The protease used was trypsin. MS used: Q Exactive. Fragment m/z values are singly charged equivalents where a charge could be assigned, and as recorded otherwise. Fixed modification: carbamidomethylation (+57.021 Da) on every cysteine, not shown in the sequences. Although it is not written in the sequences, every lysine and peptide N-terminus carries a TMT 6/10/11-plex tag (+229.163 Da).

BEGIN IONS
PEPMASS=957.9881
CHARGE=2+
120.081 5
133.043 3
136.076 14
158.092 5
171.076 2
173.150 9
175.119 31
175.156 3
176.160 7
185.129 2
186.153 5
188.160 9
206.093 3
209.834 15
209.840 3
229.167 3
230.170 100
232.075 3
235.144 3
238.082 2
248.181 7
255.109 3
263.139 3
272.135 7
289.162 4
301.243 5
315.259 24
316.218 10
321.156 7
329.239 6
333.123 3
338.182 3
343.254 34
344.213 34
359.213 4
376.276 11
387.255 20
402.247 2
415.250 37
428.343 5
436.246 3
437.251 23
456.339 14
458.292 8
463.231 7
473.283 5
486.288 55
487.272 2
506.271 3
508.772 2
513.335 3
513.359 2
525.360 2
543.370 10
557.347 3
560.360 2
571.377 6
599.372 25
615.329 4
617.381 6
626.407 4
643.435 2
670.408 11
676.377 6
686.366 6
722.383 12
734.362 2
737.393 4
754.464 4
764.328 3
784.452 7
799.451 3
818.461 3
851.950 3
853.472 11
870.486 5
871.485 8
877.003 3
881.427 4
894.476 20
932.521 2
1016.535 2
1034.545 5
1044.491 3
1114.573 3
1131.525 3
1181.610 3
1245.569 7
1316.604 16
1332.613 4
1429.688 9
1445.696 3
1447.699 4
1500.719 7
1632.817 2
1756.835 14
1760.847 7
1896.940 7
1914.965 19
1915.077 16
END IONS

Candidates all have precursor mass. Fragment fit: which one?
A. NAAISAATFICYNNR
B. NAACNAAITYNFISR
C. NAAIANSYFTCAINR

C; NAAIANSYFTCAINR.

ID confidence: almost certain
Fragment assignments: 175.119 -> y1 +R, 289.162 -> y2 +N, 402.247 -> y3 +I, 473.283 -> y4 +A, 734.362 -> y6 +TC, 881.427 -> y7 +F, 1044.491 -> y8 +Y, 1131.525 -> y9 +S, 1245.569 -> y10 +N, 1316.604 -> y11 +A, 1429.688 -> y12 +I, 1500.719 -> y13 +A, 344.213 -> b1 +N, 415.250 -> b2 +A, 486.288 -> b3 +A, 599.372 -> b4 +I, 670.408 -> b5 +A, 784.452 -> b6 +N, 871.485 -> b7 +S, 1034.545 -> b8 +Y, 1181.610 -> b9 +F, 158.092 -> y1-NH3, 272.135 -> y2-NH3, 853.472 -> b7-H2O, 1016.535 -> b8-H2O, 316.218 -> a1, 387.255 -> a2, 458.292 -> a3, 571.377 -> a4, 1914.965 -> p, 185.129 -> int(AI), 232.075 -> int(CA), 333.123 -> int(TCA), 120.081 -> imm F, 133.043 -> imm C(cam), 136.076 -> imm Y, 230.170 -> whole tag